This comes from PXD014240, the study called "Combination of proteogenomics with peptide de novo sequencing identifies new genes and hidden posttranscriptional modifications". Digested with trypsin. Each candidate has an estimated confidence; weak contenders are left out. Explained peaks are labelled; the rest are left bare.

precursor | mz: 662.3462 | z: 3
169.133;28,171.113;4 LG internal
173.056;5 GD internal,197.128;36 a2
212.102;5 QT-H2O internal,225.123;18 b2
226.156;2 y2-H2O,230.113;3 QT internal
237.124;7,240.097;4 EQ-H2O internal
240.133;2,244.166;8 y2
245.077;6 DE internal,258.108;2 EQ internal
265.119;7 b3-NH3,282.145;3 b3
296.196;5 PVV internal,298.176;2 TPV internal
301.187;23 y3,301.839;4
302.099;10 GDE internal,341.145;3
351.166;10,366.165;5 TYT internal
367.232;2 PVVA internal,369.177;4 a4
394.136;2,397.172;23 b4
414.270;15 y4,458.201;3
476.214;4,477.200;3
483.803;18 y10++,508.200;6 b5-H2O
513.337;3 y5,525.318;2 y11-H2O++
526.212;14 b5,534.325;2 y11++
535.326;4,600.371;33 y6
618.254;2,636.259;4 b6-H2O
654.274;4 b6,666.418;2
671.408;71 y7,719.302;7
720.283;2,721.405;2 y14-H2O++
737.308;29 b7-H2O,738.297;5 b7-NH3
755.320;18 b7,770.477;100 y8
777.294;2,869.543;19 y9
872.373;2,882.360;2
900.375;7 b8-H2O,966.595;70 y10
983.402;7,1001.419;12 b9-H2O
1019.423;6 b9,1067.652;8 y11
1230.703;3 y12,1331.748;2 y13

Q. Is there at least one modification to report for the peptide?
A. Yep: cyclisation to pyroglutamate on the N-terminus.

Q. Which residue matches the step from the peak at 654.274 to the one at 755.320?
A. The gap is 101.046, which matches threonine (T), residue mass 101.048.

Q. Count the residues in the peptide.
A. 19 amino acid residues.

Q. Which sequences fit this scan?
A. [Gln->pyro-Glu]-QLGDEQTYTPVVASVIGPK
Confidence: high
Close rivals: none in contention

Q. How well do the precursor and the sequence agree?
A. The deviation from the calculated m/z of 662.3457 is +0.7 ppm.

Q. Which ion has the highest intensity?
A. The signal at m/z 770.477 corresponds to y8, namely the last 8 residues (VASVIGPK), charge 1+.